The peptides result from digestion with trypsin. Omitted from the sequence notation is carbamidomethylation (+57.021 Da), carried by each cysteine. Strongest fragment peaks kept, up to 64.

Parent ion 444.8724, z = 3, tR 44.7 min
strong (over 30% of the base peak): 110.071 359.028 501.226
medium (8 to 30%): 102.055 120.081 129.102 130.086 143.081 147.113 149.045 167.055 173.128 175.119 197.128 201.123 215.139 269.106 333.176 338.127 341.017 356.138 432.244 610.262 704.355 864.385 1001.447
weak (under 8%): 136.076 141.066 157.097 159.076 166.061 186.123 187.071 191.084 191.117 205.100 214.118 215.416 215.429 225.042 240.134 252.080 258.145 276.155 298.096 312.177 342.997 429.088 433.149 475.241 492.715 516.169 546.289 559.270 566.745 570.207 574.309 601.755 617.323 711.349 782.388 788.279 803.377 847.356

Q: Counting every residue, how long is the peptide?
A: Length: 12 residues.

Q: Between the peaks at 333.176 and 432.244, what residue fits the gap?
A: The residue matching the gap of 99.068 is valine (V), residue mass 99.068.

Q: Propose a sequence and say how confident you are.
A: LSMHCSANVGEK
Estimated confidence: confident, 99%

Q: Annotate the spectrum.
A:
  147.113 y1
  276.155 y2
  333.176 y3
  432.244 y4
  546.289 y5
  617.323 y6
  704.355 y7
  864.385 y8
  1001.447 y9
  501.226 y9²⁺
  566.745 y10²⁺
  610.262 y11²⁺
  201.123 b2
  129.102 y1-H2O
  130.086 y1-NH3
  258.145 y2-H2O
  847.356 y8-NH3
  492.715 y9-NH3²⁺
  173.128 a2
  141.066 int(SA-H2O)
  157.097 int(VG)
  159.076 int(SA)
  186.123 int(NV-CO)
  187.071 int(GE)
  214.118 int(NV)
  269.106 int(MH)
  298.096 int(HC)
  338.127 int(SMH-H2O)
  356.138 int(SMH)
  433.149 int(CSAN)
  516.169 int(SMHC)
  102.055 imm E
  110.071 imm H

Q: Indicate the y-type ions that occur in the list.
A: y1, y2, y3, y4, y5, y6, y7, y8, y9, y10 and y11.

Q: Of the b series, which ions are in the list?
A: b2.